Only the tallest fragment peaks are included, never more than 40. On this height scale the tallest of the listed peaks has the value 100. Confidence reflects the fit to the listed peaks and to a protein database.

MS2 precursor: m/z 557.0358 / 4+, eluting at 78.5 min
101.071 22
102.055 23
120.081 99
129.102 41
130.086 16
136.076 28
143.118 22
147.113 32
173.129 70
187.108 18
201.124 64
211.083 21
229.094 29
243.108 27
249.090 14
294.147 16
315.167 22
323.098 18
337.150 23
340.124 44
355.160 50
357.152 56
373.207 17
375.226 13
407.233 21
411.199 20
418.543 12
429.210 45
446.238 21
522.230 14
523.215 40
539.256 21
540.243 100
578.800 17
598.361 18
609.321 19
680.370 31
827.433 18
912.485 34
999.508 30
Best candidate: EREQIK[Carboxymethyl]SLNNQFASFIDK
Reliability: 0.35
Precursor neutral mass: 2224.114 Da
Fragment ions: 101.071 Imm-Q | 102.055 a(1) | 120.081 Imm-F | 129.102 y(1)-H2O | 130.086 y(1)-NH3 | 147.113 y(1) | 315.167 internal SLN | 357.152 internal NNQ | 375.226 y(3) | 429.210 internal SLNN | 578.800 b(9)(2+) | 609.321 y(5) | 680.370 y(6) | 827.433 y(7)

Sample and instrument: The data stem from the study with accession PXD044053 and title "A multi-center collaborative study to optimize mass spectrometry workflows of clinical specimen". The sample material stems from Homo sapiens. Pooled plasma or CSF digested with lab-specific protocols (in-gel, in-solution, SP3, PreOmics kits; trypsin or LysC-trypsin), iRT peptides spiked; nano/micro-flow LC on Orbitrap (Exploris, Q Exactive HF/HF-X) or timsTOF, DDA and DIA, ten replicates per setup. The peptides come from proteins digested with trypsin. Spectra were acquired by HCD fragmentation.